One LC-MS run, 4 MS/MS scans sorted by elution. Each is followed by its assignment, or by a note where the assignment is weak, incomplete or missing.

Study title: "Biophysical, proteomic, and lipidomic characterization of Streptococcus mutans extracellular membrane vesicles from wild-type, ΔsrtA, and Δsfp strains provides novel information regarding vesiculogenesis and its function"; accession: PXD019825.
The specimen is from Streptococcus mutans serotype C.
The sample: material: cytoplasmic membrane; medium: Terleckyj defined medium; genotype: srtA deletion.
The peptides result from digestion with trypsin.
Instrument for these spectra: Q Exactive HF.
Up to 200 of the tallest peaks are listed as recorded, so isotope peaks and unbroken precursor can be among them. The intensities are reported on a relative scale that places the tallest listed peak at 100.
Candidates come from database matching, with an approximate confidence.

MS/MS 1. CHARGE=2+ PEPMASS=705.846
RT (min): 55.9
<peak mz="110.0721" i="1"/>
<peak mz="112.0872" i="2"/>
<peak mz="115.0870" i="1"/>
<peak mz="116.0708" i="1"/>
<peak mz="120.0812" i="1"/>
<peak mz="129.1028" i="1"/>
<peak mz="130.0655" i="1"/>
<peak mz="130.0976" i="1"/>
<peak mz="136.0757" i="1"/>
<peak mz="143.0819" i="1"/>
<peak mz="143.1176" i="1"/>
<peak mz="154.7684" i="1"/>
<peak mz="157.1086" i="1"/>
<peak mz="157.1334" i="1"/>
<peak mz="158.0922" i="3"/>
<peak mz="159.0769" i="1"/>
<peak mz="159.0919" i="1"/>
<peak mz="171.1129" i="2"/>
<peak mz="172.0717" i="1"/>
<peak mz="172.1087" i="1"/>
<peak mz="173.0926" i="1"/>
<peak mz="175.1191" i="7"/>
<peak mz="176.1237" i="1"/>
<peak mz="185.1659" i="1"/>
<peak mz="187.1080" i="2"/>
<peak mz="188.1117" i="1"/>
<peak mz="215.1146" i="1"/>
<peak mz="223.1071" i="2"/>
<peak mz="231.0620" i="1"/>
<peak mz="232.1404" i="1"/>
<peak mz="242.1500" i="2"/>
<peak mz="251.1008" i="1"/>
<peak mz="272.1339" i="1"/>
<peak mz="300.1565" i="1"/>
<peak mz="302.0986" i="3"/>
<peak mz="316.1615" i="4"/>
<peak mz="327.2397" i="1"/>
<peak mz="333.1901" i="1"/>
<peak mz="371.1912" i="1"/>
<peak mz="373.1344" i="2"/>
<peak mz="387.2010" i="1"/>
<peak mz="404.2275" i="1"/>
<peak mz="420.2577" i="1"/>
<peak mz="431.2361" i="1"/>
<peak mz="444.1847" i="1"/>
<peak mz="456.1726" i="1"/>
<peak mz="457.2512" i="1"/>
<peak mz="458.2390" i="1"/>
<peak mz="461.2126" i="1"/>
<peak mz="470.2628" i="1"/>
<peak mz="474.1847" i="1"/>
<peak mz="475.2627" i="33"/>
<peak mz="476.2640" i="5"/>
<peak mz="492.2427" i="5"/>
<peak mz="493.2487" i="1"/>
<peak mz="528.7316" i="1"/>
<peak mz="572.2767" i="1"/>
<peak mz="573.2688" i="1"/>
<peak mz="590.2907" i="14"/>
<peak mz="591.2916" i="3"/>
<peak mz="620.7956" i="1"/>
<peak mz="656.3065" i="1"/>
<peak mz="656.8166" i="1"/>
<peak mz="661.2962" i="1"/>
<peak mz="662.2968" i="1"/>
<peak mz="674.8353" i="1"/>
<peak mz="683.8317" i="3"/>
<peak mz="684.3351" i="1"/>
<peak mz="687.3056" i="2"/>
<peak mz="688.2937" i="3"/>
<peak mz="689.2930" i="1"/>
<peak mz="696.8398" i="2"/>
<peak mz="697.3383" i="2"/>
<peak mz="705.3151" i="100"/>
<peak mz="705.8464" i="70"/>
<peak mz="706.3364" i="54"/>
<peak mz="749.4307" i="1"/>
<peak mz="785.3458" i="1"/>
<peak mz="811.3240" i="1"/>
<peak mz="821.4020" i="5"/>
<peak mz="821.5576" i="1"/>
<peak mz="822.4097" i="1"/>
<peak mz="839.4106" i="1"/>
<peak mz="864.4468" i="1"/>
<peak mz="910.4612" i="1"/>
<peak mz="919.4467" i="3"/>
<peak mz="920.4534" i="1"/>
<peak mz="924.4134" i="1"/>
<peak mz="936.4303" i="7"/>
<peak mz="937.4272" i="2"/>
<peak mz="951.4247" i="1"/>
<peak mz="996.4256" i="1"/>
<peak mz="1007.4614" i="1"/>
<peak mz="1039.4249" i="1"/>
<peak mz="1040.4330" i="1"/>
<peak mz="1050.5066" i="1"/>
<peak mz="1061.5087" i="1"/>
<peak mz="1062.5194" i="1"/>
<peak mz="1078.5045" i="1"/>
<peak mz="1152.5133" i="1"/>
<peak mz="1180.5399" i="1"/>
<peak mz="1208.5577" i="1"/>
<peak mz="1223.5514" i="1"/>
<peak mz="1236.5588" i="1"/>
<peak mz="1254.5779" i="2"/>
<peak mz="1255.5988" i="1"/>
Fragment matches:
- y1 +R, 175.1191
- y2 +G, 232.1404
- y3 +T, 333.1901
- y4 +A, 404.2275
- y5 +A, 475.2627
- y6 +D, 590.2907
- y9 +LTD, 919.4467
- y10(2+) +D[Cation:Na], 528.7316
- y12(2+) +AL, 620.7956
- y13(2+) +A, 656.3065
- b2 +VA, 171.1129
- b3 +A, 242.1500
- b5 +LD[Cation:Na], 492.2427
- b8 +LTD, 821.4020
- b9 +D, 936.4303
- b10 +A, 1007.4614
- b11 +A, 1078.5045
- y1-H2O, 157.1086
- y1-NH3, 158.0922
- y2-NH3, 215.1146
- y3-NH3, 316.1615
- y4-NH3, 387.2010
- y5-H2O, 457.2512
- y5-NH3, 458.2390
- y6-H2O, 572.2767
- y6-NH3, 573.2688
- y7-H2O, 687.3056
- y7-NH3, 688.2937
- y10-NH3, 1039.4249
- y11-NH3, 1152.5133
- y12-NH3, 1223.5514
- a2, 143.1176
- a11, 1050.5066
- precursor-H2O(2+), 696.8398
- precursor(2+), 705.8464
- internal AA-CO, 115.0870
- internal AA, 143.0819
- internal TG, 159.0769
- internal AT, 173.0926
- internal LD[Cation:Na]-CO, 223.1071
- internal DD, 231.0620
- internal LD[Cation:Na], 251.1008
- internal DDA, 302.0986
- internal DDAA, 373.1344
- immonium R-NH3, 112.0872
- y1+i, 176.1237
- y5+i, 476.2640
- b5+i, 493.2487
- y6+i, 591.2916
- y7-NH3+i, 689.2930
- precursor-H2O(2+)+i, 697.3383
- b8+i, 822.4097
- y9+i, 920.4534
- b9+i, 937.4272
- y10-NH3+i, 1040.4330
Suggested sequence: VAALDLTDDAATGR, carrying a sodium ion in place of a proton (+21.982 Da) at an undetermined site [90%]
Species: Streptococcus mutans

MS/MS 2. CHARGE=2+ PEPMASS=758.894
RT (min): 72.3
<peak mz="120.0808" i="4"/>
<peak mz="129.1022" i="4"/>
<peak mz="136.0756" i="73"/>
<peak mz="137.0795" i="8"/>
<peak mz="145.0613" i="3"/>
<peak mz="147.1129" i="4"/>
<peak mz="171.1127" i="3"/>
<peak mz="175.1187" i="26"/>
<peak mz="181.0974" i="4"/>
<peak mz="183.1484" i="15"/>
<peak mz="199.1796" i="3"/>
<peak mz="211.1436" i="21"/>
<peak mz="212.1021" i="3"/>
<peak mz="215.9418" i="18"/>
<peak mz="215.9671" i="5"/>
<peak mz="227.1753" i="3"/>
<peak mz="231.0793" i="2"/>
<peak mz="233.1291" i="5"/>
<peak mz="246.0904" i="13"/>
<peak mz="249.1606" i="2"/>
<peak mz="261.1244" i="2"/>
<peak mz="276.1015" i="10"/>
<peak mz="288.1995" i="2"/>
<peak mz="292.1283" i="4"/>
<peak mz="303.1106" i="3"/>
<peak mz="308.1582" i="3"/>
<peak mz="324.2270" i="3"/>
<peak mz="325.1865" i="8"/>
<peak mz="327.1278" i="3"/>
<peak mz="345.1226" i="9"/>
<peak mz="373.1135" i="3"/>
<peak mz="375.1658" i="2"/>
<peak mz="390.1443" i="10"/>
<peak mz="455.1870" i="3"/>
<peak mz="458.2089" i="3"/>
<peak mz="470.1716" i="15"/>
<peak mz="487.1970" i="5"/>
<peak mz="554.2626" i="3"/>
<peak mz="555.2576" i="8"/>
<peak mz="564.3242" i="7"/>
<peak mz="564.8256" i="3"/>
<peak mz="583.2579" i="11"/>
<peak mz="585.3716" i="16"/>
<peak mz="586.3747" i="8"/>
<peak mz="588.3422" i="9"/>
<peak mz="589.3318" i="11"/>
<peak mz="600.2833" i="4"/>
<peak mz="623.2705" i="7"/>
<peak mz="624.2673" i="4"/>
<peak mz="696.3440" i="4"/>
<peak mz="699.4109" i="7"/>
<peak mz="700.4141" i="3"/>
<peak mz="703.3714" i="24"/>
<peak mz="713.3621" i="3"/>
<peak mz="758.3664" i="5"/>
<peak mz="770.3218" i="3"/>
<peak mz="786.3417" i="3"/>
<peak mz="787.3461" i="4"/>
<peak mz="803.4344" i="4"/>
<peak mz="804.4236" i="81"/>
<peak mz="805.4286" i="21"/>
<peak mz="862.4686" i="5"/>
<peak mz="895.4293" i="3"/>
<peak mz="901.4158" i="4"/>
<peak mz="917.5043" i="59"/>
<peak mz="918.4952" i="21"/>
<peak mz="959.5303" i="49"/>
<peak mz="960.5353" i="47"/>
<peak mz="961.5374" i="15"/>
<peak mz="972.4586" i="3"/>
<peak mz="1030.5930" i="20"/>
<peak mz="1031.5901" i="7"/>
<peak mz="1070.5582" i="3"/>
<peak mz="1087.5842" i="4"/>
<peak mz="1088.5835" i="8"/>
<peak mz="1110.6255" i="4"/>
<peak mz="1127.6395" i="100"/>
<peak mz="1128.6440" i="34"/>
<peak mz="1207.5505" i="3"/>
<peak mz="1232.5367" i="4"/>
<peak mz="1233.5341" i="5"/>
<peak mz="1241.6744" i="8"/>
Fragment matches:
- y1 +R, 175.1187
- y5, 589.3318
- y6 +N, 703.3714
- y7 +T, 804.4236
- y8 +I, 917.5043
- y9 +L, 1030.5930
- y10 +P, 1127.6395
- y10(2+), 564.3242
- y11 +N, 1241.6744
- b2 +SG, 145.0613
- b3 +M, 276.1015
- b4 +N, 390.1443
- b5 +P, 487.1970
- b6 +L, 600.2833
- b7 +I, 713.3621
- y10-NH3, 1110.6255
- b4-NH3, 373.1135
- b5-NH3, 470.1716
- b6-NH3, 583.2579
- b7-NH3, 696.3440
- internal PL-CO, 183.1484
- internal LI-CO, 199.1796
- internal PL, 211.1436
- internal NP, 212.1021
- internal LI, 227.1753
- internal MN, 246.0904
- internal GMN, 303.1106
- internal PLI, 324.2270
- internal NPL, 325.1865
- y10(2+)+i, 564.8256
- y7+i, 805.4286
- y9+i, 1031.5901
- y10+i, 1128.6440
Suggested sequence: SGMNPLITNSLVN[Deamidated]R [75%]; or SGMNPLITN[Deamidated]SLVNR [20%]
Same sequence; the site is what is uncertain.

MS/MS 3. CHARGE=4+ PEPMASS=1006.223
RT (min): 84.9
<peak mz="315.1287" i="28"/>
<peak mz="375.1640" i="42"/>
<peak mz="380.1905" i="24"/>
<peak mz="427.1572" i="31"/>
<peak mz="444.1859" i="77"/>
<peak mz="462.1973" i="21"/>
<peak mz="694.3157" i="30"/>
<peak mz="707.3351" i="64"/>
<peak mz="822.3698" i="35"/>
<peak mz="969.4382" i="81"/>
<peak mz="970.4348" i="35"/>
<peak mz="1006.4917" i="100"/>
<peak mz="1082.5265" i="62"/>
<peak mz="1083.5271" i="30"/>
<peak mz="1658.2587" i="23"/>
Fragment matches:
- y6, 707.3351
- b3 +ELH, 380.1905
- b6 +ENA, 694.3157
- b7 +Q, 822.3698
- b8 +F, 969.4382
- b9 +I, 1082.5265
- internal ENA, 315.1287
- internal PNY, 375.1640
- internal PNYS, 462.1973
- b8+i, 970.4348
- b9+i, 1083.5271
Suggested sequence: ELHENAQFIEM[Oxidation]SGAGLIESHPHDVQITNEAPNYSVQ with an M+1 precursor [35%]; or ELHENAQFIEM[Oxidation]SGAGLIESHPHDVQITN[Deamidated]EAPNYSVQ [20%]; or ELHENAQFIEM[Oxidation]SGAGLIESHPHDVQ[Deamidated]ITNEAPNYSVQ [5%]
Either deamidation, or the instrument picked a heavier isotope.

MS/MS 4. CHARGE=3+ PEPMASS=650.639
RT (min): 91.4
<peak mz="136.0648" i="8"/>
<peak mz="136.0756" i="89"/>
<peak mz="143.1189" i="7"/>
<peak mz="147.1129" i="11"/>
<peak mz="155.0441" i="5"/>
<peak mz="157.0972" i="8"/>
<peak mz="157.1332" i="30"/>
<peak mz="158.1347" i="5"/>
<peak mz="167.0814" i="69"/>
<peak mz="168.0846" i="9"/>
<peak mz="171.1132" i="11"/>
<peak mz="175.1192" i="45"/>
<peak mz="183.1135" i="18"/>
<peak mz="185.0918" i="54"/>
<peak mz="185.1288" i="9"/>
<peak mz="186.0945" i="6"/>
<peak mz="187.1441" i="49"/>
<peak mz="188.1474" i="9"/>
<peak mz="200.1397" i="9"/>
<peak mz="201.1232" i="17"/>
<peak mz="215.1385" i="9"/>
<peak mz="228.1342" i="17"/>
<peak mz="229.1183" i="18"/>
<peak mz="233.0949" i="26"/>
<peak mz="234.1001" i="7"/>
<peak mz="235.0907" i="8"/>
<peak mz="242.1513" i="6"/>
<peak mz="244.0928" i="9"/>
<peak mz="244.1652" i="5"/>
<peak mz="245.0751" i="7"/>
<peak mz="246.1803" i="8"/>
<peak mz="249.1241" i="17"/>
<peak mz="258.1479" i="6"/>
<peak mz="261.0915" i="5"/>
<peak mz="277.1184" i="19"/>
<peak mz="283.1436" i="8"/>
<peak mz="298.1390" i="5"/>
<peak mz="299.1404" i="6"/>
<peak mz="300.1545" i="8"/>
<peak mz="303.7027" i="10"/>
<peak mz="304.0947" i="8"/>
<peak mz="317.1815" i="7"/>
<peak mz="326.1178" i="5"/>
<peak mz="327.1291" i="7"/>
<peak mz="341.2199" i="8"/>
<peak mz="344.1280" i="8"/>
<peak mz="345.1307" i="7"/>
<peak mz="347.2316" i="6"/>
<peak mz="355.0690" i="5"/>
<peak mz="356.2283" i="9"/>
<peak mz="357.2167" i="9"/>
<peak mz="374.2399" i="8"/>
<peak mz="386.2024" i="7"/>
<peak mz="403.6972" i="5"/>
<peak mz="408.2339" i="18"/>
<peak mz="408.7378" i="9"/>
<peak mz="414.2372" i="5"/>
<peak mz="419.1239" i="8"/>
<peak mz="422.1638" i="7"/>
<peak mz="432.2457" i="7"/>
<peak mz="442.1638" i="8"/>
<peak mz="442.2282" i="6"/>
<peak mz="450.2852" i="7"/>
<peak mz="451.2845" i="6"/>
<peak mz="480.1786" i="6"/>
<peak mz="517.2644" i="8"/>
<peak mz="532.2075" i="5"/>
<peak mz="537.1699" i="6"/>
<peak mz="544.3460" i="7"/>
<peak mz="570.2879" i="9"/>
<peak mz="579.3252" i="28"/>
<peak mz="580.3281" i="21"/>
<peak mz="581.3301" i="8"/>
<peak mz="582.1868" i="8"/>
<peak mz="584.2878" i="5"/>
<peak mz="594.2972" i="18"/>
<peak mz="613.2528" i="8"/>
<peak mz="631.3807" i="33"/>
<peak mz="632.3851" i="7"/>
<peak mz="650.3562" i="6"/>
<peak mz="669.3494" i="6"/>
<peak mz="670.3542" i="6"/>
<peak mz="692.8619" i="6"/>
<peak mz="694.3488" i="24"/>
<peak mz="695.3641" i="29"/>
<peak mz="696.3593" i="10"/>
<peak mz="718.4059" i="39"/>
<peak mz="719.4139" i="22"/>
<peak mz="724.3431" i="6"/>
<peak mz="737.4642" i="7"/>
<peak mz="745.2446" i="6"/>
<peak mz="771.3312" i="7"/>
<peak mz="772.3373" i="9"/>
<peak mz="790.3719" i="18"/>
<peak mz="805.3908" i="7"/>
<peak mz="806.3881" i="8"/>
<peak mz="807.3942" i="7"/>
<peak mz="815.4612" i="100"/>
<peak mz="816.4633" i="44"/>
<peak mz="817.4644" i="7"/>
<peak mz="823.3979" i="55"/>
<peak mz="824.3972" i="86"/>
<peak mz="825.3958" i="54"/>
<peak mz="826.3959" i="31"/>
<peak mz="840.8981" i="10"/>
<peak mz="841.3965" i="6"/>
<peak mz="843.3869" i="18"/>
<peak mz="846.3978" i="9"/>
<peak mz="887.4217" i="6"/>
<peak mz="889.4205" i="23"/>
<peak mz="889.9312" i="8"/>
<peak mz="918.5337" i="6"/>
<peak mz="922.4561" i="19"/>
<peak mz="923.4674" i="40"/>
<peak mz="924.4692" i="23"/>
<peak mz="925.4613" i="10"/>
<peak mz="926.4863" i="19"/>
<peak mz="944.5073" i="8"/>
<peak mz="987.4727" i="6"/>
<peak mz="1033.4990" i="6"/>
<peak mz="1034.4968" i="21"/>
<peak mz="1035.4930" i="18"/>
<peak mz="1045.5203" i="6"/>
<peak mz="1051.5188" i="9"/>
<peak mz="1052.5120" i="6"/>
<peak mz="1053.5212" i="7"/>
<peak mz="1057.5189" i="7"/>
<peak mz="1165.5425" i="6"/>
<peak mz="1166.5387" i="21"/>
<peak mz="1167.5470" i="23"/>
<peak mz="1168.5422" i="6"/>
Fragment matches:
- y1 +K, 147.1129
- y2 +V, 246.1803
- y3 +Q, 374.2399
- y4(2+) +I, 244.1652
- y5 +G, 544.3460
- y6 +S, 631.3807
- y7 +S, 718.4059
- y8 +P, 815.4612
- y8(2+), 408.2339
- y9 +E, 944.5073
- b2 +ID, 229.1183
- b5 +GMD, 532.2075
- y3-H2O, 356.2283
- y3-NH3, 357.2167
- y9-H2O, 926.4863
- a2, 201.1232
- a3, 258.1479
- internal DGM, 304.0947
- internal IQV, 341.2199
- internal SGIQ, 386.2024
- internal DGMD, 419.1239
- internal DYY, 442.1638
- internal PSSGI, 442.2282
- internal PSSGIQ, 570.2879
- immonium Y, 136.0756
- y8(2+)+i, 408.7378
- y6+i, 632.3851
- y7+i, 719.4139
- y8+i, 816.4633
- y8+2i, 817.4644
Suggested sequence: IDGMDYYFEPSSGIQVK with an M+1 precursor [99%]
PTMs: none | Elemental formula: C88H129N19O29S | Share of listed intensity explained: 28% | Backbone bonds with an ion: 11 of 16